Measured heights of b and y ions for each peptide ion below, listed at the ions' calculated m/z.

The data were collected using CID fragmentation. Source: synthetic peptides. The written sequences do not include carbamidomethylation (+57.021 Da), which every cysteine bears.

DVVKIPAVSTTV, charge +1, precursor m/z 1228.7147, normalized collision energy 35
407.214	1	y4
442.266	6	b4
506.282	2	y5
555.350	42	b5
577.319	1	y6
652.403	3	b6
674.372	100	y7
723.440	8	b7
787.456	22	y8
822.508	47	b8
909.540	13	b9
915.551	23	y9
1010.588	19	b10
1014.619	9	y10
1111.636	35	b11
1113.688	18	y11

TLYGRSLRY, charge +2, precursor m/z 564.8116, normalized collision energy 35
182.081	7	y1
215.139	21	b2
296.166	1	b5++
338.182	5	y2
347.703	3	y5++
376.214	12	y6++
378.202	3	b3
396.224	1	b7++
435.224	3	b4
451.266	8	y3
457.746	19	y7++
474.275	100	b8++
514.288	11	y8++
538.298	38	y4
591.325	12	b5
678.357	6	b6
694.399	1	y5
751.421	5	y6
791.441	20	b7
914.484	3	y7
947.542	1	b8
1027.568	1	y8

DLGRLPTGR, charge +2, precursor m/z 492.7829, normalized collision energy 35
175.119	1	y1
215.624	1	y4++
221.624	1	b4++
229.118	1	b2
232.140	1	y2
272.166	1	y5++
286.140	1	b3
326.692	1	b6++
333.188	1	y3
350.217	1	y6++
378.727	3	y7++
405.727	1	b8++
430.241	10	y4
435.269	100	y8++
442.241	4	b4
543.325	8	y5
555.325	2	b5
652.378	1	b6
699.426	1	y6
753.425	1	b7
756.448	1	y7
810.447	2	b8
869.532	1	y8

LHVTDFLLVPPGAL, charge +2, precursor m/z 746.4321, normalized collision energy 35
251.150	1	b2
260.160	1	y3
350.219	1	b3
357.213	4	y4
451.266	1	b4
454.266	92	y5
470.269	1	b8++
553.334	4	y6
566.293	1	b5
568.329	1	b10++
645.366	1	b12++
666.419	2	y7
680.885	7	b13++
689.890	2	y13++
713.362	1	b6
779.503	1	y8
826.446	2	b7
926.571	1	y9
939.530	6	b8
1038.598	100	b9
1135.651	1	b10
1142.646	1	y11
1232.704	1	b11
1241.714	1	y12
1289.725	1	b12
1360.762	1	b13
1378.773	1	y13

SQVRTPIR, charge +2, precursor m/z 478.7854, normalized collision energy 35
175.119	49	y1
216.098	23	b2
236.137	1	b4++
243.655	1	y4++
286.661	2	b5++
288.203	1	y2
315.166	5	b3
321.706	3	y5++
335.188	3	b6++
371.240	6	y6++
385.256	19	y3
391.730	1	b7++
435.269	4	y7++
471.267	16	b4
486.303	23	y4
572.315	13	b5
642.405	1	y5
669.368	2	b6
741.473	2	y6
782.452	100	b7

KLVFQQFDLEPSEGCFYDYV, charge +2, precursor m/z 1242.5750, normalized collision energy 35
396.177	1	y3
488.323	4	b4
559.240	3	y4
616.382	8	b5
673.361	1	b11++
706.308	3	y5
744.440	11	b6
781.398	1	b13++
866.339	3	y6
891.509	16	b7
923.360	8	y7
963.459	3	b16++
1006.536	24	b8
1052.403	7	y8
1102.504	35	b18++
1119.620	100	b9
1139.435	6	y9
1184.036	36	b19++
1236.488	1	y10
1248.662	58	b10
1345.715	4	b11
1365.530	23	y11
1432.747	8	b12
1478.614	9	y12
1561.790	23	b13
1593.641	5	y13
1618.811	4	b14
1740.710	3	y14
1778.842	6	b15
1868.768	3	y15
1925.910	6	b16
1996.827	2	y16

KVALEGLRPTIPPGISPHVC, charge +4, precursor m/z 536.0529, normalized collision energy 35
179.048	4	y1
208.092	1	y3++
228.171	1	b2
256.618	1	y4++
271.171	1	b5++
278.117	1	y2
289.852	1	b8+++
299.208	1	b3
300.134	3	y5++
322.203	1	b9+++
356.676	2	y6++
385.187	1	y7++
393.580	1	b11+++
412.292	1	b4
415.176	1	y3
425.931	7	b12+++
433.713	2	y8++
434.274	3	b8++
458.282	3	b13+++
477.289	7	b14+++
477.591	7	y13+++
482.239	73	y9++
482.801	43	b9++
512.229	6	y4
514.984	7	b15+++
515.285	7	y14+++
534.292	1	y15+++
541.334	1	b5
543.994	6	b16+++
576.345	3	b17+++
589.866	100	b11++
598.356	1	b6
599.261	13	y5
637.832	1	y12++
638.393	7	b12++
638.680	7	y18+++
711.440	1	b7
712.345	5	y6
715.430	34	b14++
715.882	34	y13++
769.366	6	y7
771.972	6	b15++
772.424	4	y14++
815.488	1	b16++
864.014	1	b17++
866.419	12	y8
867.541	6	b8
932.544	1	b18++
957.517	1	y18++
963.472	1	y9
964.594	1	b9
982.078	1	b19++
1178.726	1	b11

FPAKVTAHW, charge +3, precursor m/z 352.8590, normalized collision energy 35
205.097	4	y1
207.100	1	y3++
222.634	1	b4++
245.128	2	b2
272.168	1	b5++
307.158	2	y5++
316.166	1	b3
322.692	1	b6++
342.156	1	y2
358.211	1	b7++
371.206	1	y6++
406.724	21	y7++
413.193	5	y3
426.740	6	b8++
444.261	2	b4
455.251	100	y8++
514.241	3	y4
543.329	1	b5
613.309	2	y5
644.377	1	b6
715.414	1	b7
741.404	1	y6
812.441	1	y7

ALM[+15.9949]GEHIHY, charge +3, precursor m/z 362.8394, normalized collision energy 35
160.074	1	y2++
182.081	4	y1
185.128	7	b2
285.145	1	y4++
319.140	1	y2
328.147	1	b6++
332.164	1	b3
378.177	9	y6++
384.689	1	b7++
389.185	1	b4
432.224	1	y3
451.695	100	y7++
453.219	6	b8++
508.237	17	y8++
518.228	1	b5
569.283	1	y4
655.287	1	b6
698.326	1	y5
755.347	1	y6
768.371	1	b7

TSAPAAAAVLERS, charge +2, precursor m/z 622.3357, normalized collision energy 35
189.087	1	b2
260.124	3	b3
262.151	7	y2
357.177	1	b4
373.214	1	y7++
391.194	17	y3
408.732	1	y8++
428.214	2	b5
444.251	1	y9++
492.777	100	y10++
499.251	6	b6
504.278	29	y4
528.296	54	y11++
569.814	80	b12++
570.288	80	b7
603.346	19	y5
641.325	4	b8
674.383	28	y6
740.394	9	b9
745.420	26	y7
816.457	14	y8
853.478	6	b10
887.495	5	y9
982.520	4	b11
984.547	50	y10
1055.584	7	y11
1138.621	1	b12
1142.616	1	y12

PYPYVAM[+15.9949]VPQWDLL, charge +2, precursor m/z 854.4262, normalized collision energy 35
245.186	1	y2
261.123	1	b2
358.176	1	b3
360.213	3	y3
521.239	4	b4
546.292	2	y4
620.308	26	b5
674.351	2	y5
691.345	6	b6
771.404	96	y6
838.380	13	b7
870.472	10	y7
937.449	100	b8
1017.507	4	y8
1034.502	1	b9
1088.544	31	y9
1162.560	4	b10
1187.613	3	y10
1348.639	2	b11
1350.676	1	y11
1447.729	1	y12
1463.666	4	b12
1576.750	1	b13